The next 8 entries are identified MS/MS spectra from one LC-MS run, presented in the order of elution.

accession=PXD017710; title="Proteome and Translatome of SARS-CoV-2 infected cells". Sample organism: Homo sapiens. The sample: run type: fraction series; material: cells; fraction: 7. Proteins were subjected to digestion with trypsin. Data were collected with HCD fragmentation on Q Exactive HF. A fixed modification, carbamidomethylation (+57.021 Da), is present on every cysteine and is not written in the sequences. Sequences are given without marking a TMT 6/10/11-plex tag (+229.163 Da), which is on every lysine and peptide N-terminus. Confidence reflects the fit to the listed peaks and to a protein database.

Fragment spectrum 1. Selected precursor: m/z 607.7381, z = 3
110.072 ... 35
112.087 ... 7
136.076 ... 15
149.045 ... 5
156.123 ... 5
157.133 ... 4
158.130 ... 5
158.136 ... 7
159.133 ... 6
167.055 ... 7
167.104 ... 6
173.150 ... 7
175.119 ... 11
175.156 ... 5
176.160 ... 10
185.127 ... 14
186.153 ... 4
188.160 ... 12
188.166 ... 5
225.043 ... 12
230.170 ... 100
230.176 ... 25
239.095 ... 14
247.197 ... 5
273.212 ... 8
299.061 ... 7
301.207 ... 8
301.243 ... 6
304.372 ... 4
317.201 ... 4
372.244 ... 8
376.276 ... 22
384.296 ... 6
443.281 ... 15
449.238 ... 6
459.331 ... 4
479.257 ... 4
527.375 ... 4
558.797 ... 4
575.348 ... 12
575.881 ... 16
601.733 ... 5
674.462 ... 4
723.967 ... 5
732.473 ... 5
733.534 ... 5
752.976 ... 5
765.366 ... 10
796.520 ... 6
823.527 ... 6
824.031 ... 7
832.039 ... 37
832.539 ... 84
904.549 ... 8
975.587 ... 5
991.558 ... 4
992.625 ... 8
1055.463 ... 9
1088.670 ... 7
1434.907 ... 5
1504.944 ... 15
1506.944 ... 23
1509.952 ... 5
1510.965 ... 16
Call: SKTEALKK
Reliability: 0.90
Modifications: only the fixed ones | Chemical formula: C71[13C]16H153N15[15N]4O21 | Error: +1.0 ppm | Explained intensity: 22% | Order taken from the database: T3-E4
Peak labels: intact tag (230.17), b(1) (317.20), y(1) (376.28), y(4)++ (459.33), precursor-H2O+++ (601.73), b(2) (674.46), y(2) (733.53), b(4) (904.55), b(5) (975.59), b(6) (1088.67)

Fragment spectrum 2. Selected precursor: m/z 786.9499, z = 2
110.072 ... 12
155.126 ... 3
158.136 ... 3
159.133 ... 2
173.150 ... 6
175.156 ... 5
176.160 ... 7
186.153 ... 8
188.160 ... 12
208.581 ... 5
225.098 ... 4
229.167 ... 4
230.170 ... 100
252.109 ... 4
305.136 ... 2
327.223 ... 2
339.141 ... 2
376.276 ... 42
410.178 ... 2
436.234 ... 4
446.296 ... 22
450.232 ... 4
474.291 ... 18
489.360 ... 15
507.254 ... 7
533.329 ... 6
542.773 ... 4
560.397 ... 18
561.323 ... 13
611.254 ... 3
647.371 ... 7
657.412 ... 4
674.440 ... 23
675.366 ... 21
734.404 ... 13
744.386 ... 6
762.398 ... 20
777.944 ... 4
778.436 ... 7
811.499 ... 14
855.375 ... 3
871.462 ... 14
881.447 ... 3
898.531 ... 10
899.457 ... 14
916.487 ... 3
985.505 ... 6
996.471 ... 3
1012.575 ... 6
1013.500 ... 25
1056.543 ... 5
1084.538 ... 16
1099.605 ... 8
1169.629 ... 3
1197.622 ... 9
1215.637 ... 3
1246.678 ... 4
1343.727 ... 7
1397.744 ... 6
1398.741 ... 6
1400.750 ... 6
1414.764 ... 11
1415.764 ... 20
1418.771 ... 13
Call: PFSNSHNALK
Reliability: 0.99
Modifications: only the fixed ones | Chemical formula: C65[13C]8H115N17[15N]2O19 | Error: +1.7 ppm | Explained intensity: 79% | Order taken from the database: none
Peak labels: immonium H (110.07), SH internal (225.10), intact tag (230.17), HN internal (252.11), b(1) (327.22), NSH internal (339.14), y(1) (376.28), SHNA internal (410.18), HNAL internal (436.23), a(2) (446.30), b(6)++ (450.23), b(2) (474.29), y(2) (489.36), b(7)++ (507.25), a(3) (533.33), b(8)++ (542.77), y(3) (560.40), b(3) (561.32), a(4) (647.37), y(4)-NH3 (657.41), y(4) (674.44), b(4) (675.37), a(5) (734.40), b(5)-H2O (744.39), b(5) (762.40), precursor-H2O++ (777.94), precursor-NH3++ (778.44), y(5) (811.50), a(6) (871.46), b(6)-H2O (881.45), y(6) (898.53), b(6) (899.46), a(7) (985.51), b(7)-NH3 (996.47), y(7) (1012.58), b(7) (1013.50), a(8) (1056.54), b(8) (1084.54), y(8) (1099.61), a(9) (1169.63), b(9) (1197.62), y(9) (1246.68)

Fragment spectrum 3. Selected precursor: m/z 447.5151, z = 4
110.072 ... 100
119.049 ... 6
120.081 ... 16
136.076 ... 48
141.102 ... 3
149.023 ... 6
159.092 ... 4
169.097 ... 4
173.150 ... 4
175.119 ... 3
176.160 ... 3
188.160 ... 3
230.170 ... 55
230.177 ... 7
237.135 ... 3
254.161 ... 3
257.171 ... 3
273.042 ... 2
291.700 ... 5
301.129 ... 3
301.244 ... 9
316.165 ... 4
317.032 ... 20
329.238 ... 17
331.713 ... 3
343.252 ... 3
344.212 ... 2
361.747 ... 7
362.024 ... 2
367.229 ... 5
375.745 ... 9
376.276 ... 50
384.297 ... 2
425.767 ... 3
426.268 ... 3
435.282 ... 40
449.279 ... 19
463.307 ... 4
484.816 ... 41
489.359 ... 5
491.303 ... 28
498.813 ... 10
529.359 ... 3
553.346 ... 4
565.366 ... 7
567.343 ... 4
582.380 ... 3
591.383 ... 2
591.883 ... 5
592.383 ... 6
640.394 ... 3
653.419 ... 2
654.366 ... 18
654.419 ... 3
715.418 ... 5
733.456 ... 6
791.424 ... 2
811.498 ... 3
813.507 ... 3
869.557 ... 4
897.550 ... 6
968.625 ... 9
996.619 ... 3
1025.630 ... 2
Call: VPRPAFVHYDK
Reliability: 0.99
Modifications: only the fixed ones | Chemical formula: C79[13C]8H133N19[15N]2O19 | Error: +1.0 ppm | Explained intensity: 67% | Order taken from the database: P2-R3, P4-A5
Peak labels: immonium H (110.07), immonium F (120.08), immonium Y (136.08), PA-CO internal (141.10), PA internal (169.10), intact tag (230.17), VH internal (237.14), PR internal (254.16), b(3)++ (291.70), HY internal (301.13), a(1) (301.24), PAF internal (316.17), b(1) (329.24), b(4)-NH3++ (331.71), b(5)-NH3++ (367.23), b(5)++ (375.75), y(1) (376.28), b(6)++ (449.28), y(2) (491.30), b(7)++ (498.81), b(3)-NH3 (565.37), b(8)++ (567.34), y(3) (654.37), b(5)-NH3 (733.46), y(4) (791.42), a(6) (869.56), b(6) (897.55), a(7) (968.63), b(7) (996.62)

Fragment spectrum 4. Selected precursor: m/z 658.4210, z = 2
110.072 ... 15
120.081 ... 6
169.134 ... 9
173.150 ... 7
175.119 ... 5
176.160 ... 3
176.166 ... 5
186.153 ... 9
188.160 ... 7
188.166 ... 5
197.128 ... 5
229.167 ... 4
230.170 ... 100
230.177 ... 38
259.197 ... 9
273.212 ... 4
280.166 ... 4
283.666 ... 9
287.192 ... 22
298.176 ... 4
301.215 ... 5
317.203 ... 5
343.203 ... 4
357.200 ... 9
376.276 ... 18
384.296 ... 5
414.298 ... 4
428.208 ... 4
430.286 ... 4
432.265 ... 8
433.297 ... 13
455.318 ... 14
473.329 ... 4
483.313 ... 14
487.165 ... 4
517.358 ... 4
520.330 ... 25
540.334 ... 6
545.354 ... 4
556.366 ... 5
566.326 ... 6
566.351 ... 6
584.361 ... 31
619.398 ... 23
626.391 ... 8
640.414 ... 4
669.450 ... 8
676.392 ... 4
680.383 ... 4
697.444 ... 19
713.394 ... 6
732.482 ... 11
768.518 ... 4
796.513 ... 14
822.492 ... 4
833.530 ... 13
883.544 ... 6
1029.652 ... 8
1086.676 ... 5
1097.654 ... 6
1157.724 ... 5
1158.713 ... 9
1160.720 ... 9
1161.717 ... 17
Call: GPVTIVSGK
Reliability: 0.99
Modifications: only the fixed ones | Chemical formula: C54[13C]8H108N12[15N]2O16 | Error: -0.2 ppm | Explained intensity: 56% | Order taken from the database: P2-V3
Peak labels: intact tag (230.17), a(1) (259.20), PVT-H2O internal (280.17), b(1) (287.19), PVT internal (298.18), y(1) (376.28), y(2) (433.30), a(3) (455.32), b(3) (483.31), y(3) (520.33), a(4) (556.37), b(4)-H2O (566.35), b(4) (584.36), y(4) (619.40), a(5) (669.45), b(5) (697.44), y(5) (732.48), a(6) (768.52), b(6) (796.51), y(6) (833.53), b(7) (883.54), y(8) (1029.65)

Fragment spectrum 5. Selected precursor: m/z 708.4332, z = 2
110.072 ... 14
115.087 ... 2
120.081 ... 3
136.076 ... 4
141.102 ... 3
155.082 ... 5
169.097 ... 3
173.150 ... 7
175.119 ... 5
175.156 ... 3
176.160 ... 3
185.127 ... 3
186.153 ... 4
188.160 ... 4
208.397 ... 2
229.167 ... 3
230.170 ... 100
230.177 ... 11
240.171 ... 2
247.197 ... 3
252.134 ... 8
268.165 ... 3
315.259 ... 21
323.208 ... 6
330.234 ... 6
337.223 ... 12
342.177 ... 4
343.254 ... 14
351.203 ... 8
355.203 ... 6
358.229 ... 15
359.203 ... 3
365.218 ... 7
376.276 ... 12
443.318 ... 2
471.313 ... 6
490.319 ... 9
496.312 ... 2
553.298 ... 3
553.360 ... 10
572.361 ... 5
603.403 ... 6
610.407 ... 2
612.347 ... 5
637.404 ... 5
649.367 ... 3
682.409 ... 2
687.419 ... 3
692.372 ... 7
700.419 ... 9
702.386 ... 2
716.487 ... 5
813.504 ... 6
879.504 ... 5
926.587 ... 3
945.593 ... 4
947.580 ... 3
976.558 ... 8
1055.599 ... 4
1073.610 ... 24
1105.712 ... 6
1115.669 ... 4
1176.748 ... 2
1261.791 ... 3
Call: IPPGIPPGVPSR
Reliability: 0.99
Modifications: only the fixed ones | Chemical formula: C63[13C]4H111N16[15N]O16 | Error: +1.4 ppm | Explained intensity: 49% | Order taken from the database: G4-I5, P7-V9, P10-S11
Peak labels: y(1) (175.12), intact tag (230.17), PPG internal (252.13), PGI internal (268.17), a(1) (315.26), y(3)-NH3 (342.18), b(1) (343.25), PPGV internal (351.20), y(7)++ (355.20), y(3) (359.20), PPGI internal (365.22), y(6) (612.35), y(7)-NH3 (692.37), y(9) (879.50), y(10) (976.56), y(11)-H2O (1055.60), y(11) (1073.61)
Likely interfering peptide: QLTQLINK (2+, m/z 708.45): y(1) (376.28), b(2) (471.31), y(2) (490.32), b(3) (572.36), y(3) (603.40), b(4) (700.42), y(4) (716.49), b(5) (813.50), b(6) (926.59), y(6) (945.59)

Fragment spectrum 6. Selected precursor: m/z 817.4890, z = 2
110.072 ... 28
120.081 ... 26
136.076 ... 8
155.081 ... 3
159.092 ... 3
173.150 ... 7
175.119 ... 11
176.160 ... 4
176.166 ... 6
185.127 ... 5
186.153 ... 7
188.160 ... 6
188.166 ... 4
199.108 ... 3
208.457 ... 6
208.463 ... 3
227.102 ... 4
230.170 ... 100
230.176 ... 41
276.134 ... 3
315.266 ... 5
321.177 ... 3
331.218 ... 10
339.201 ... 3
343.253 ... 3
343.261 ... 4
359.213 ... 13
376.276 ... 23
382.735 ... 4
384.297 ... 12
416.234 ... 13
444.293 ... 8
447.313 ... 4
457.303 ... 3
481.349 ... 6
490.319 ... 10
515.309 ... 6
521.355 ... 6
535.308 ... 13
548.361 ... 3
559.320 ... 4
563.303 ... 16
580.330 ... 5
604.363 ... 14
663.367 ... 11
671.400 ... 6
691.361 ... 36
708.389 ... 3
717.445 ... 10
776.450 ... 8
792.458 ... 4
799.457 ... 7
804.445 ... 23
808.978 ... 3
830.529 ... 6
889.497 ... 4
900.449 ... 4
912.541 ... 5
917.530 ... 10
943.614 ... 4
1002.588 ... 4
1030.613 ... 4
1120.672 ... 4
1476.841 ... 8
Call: EGFQLLLNNK
Reliability: 0.99
Modifications: only the fixed ones | Chemical formula: C69[13C]8H126N16[15N]2O20 | Error: +1.8 ppm | Explained intensity: 56% | Order taken from the database: none
Peak labels: immonium F (120.08), intact tag (230.17), a(1) (331.22), b(1) (359.21), y(1) (376.28), b(2) (416.23), y(2) (490.32), a(3) (535.31), b(3) (563.30), y(3) (604.36), a(4) (663.37), b(4) (691.36), y(4) (717.45), a(5) (776.45), b(5) (804.45), precursor-NH3++ (808.98), y(5) (830.53), b(6) (917.53), y(6) (943.61), b(7) (1030.61)

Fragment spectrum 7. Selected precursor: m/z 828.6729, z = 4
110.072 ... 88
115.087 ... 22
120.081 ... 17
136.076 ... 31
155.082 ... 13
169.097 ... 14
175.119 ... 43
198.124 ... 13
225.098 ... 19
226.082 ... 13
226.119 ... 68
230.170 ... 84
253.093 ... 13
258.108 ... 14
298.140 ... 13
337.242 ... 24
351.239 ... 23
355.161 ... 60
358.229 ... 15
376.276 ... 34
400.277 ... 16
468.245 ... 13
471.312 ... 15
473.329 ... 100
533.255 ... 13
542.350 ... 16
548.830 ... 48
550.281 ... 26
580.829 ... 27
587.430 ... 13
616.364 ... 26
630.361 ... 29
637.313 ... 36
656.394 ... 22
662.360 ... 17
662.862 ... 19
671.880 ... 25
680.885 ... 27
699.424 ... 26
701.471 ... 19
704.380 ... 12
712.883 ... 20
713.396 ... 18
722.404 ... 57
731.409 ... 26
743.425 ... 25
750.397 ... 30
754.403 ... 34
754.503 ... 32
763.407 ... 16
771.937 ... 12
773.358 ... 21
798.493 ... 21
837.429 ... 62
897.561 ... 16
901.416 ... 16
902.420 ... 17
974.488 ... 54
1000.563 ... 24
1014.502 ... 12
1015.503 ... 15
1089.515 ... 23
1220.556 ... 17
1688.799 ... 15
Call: KNPM[Oxidation]TNYTTVPQELMDHSISPFMR
Reliability: 0.99
Modifications: oxidation on M4 | Chemical formula: C139[13C]8H233N35[15N]2O43S3 | Error: +2.1 ppm | Explained intensity: 45% | Order taken from the database: P3-N6, V10-L14, P21-M23
Peak labels: immonium H (110.07), immonium F (120.08), immonium Y (136.08), y(1) (175.12), intact tag (230.17), b(2)++ (351.24), PQE internal (355.16), PQEL internal (468.25), y(4)-NH3 (533.26), y(4) (550.28), b(6)++ (580.83), b(1) (587.43), y(5) (637.31), b(7)++ (662.36), b(7)++ isotope (662.86), b(2) (701.47), b(8)++ (712.88), y(6) (750.40), b(9)-H2O++ (754.40), b(9)++ (763.41), y(7) (837.43), y(8) (974.49), y(9) (1089.52), y(10) (1220.56)

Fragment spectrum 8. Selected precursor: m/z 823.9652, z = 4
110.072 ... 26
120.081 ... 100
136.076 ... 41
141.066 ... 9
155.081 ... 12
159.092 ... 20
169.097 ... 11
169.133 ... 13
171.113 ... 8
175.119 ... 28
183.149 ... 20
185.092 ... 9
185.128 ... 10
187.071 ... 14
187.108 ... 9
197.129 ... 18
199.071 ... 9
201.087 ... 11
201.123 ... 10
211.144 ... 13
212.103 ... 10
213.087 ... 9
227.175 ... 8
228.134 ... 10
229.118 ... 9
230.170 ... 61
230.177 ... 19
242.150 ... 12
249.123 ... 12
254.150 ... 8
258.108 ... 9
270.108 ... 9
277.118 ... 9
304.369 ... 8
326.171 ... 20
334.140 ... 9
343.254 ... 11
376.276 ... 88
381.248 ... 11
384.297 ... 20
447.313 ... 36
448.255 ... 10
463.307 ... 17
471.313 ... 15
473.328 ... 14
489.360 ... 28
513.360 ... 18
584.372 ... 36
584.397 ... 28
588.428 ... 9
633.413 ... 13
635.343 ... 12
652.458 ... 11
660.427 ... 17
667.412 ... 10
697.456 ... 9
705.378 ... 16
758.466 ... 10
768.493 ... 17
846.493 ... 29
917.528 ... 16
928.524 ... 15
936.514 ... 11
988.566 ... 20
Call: IVAFADAAVEPIDFPIAPVYAASM[Oxidation]VLK
Reliability: 0.90
Modifications: oxidation on M24 | Chemical formula: C150[13C]8H248N30[15N]2O41S | Error: +2.5 ppm | Explained intensity: 43% | Order taken from the database: V2-A3, A5-D6, V9-M24
Peak labels: immonium F (120.08), immonium Y (136.08), intact tag (230.17), AAV internal (242.15), ADA internal (258.11), VEP internal (326.17), FAD internal (334.14), b(1) (343.25), y(1) (376.28), IAPV internal (381.25), y(2) (489.36), b(3) (513.36), y(3) (588.43), b(4) (660.43), b(6) (846.49), b(7) (917.53), b(8) (988.57)